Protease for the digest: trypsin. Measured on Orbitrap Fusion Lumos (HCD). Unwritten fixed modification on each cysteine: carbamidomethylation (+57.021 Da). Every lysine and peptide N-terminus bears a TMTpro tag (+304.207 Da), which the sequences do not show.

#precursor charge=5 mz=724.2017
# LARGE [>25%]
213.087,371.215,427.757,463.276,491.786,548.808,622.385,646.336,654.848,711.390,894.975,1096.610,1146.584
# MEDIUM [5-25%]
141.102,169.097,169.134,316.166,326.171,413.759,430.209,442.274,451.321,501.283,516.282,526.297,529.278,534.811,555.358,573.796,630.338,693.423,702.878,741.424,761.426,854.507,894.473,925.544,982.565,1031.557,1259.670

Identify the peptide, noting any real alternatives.
HIADLAGNPDLVLPVPAFNVIN(+0.98)GGSHAGNK
Match confidence: confident
Close rivals: none

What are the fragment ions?
y1 +K at 451.321, y3 +GN at 622.385, y4 +A at 693.423, y8 at 1031.557, y8 2+ at 516.282, y9 +N(+0.98) at 1146.584, y9 2+ at 573.796, y10 +I at 1259.670, y10 2+ at 630.338, y15 2+ at 894.473, b1 +H at 442.274, b2 +I at 555.358, b4 +AD at 741.424, b4 2+ at 371.215, b5 +L at 854.507, b5 2+ at 427.757, b6 +A at 925.544, b6 2+ at 463.276, b7 +G at 982.565, b7 2+ at 491.786, b8 +N at 1096.610, b8 2+ at 548.808, b10 2+ +PD at 654.848, b11 2+ +L at 711.390, b10-NH3 2+ at 646.336, b11-NH3 2+ at 702.878, internal PA-CO at 141.102, internal PA at 169.097, internal PD at 213.087, internal PAF at 316.166, internal PDL at 326.171, internal PAFN at 430.209, internal PAFNV at 529.278, y15 2+ M+1 at 894.975

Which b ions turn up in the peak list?
b1, b2, b4, b5, b6, b7, b8, b10 and b11.